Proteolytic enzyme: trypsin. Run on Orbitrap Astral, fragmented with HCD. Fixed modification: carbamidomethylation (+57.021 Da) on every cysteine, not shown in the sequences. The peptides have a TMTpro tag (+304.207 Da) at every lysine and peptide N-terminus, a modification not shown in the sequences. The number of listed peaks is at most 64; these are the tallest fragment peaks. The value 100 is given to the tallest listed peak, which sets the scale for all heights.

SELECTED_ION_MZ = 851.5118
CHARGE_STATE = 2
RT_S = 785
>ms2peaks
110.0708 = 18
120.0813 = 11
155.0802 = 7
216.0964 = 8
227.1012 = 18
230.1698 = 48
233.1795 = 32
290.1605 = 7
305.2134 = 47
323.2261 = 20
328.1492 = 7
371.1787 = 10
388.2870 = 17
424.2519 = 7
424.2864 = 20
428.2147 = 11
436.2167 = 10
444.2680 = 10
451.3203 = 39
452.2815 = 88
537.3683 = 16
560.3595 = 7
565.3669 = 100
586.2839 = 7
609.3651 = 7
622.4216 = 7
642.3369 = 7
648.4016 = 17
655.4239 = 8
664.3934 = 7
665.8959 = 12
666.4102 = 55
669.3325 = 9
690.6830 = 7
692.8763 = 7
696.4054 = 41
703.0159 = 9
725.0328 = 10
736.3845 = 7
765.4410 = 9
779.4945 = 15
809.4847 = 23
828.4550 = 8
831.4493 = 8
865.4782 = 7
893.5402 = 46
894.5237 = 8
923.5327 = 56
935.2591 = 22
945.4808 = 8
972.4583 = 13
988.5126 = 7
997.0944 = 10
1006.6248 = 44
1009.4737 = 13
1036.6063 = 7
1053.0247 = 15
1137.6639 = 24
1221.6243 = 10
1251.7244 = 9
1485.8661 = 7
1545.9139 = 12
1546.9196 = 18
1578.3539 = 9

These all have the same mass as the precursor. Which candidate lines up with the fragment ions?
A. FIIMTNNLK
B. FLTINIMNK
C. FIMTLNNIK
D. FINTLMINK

Answer: B (FLTINIMNK). Ion matches (b and y): 7 for A, 13 for B, 7 for C and 7 for D.

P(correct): 0.99
Peak labels: 120.0813 is F immonium | 305.2134 is tag ion | 424.2864 is a1 | 451.3203 is y1 | 452.2815 is b1 | 537.3683 is a2 | 565.3669 is b2 | 648.4016 is b3-H2O | 666.4102 is b3 | 696.4054 is y3 | 779.4945 is b4 | 809.4847 is y4 | 893.5402 is b5 | 923.5327 is y5 | 1006.6248 is b6 | 1036.6063 is y6 | 1137.6639 is b7 | 1251.7244 is b8